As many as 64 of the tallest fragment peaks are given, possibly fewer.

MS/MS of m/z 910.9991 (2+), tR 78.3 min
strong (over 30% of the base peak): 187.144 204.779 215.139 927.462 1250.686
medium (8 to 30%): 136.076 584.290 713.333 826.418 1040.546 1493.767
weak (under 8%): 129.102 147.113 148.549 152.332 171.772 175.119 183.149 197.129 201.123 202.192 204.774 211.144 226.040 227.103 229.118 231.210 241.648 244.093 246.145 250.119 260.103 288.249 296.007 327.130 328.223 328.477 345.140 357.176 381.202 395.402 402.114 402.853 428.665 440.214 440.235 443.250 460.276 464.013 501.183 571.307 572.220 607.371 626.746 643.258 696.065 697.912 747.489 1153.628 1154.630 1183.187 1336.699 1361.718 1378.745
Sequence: TILDQPLLTLEGSHQR
Confidence: secure
Elemental formula: C79H133N23O26 | Intensity explained: 65% | Bonds covered: 12 of 15 | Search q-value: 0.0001 | Measured neutral mass: 1819.984 Da | Residues whose order the peaks leave open: T1-I2, G12-S13, H14-Q15
Identified fragments: 175.12 [y1], 440.24 [y3], 584.29 [y5], 713.33 [y6], 826.42 [y7], 927.46 [y8], 1040.55 [y9], 1153.63 [y10], 1250.69 [y11], 1378.75 [y12], 1493.77 [y13], 215.14 [b2], 328.22 [b3], 443.25 [b4], 571.31 [b5], 1361.72 [y12-NH3], 197.13 [b2-H2O], 187.14 [a2], 183.15 [int PL-CO], 201.12 [int LD-CO], 211.14 [int PL], 229.12 [int LD], 244.09 [int DQ], 357.18 [int LDQ], 1154.63 [y10 isotope]

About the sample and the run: Digestion: trypsin. Spectra were acquired on Q Exactive.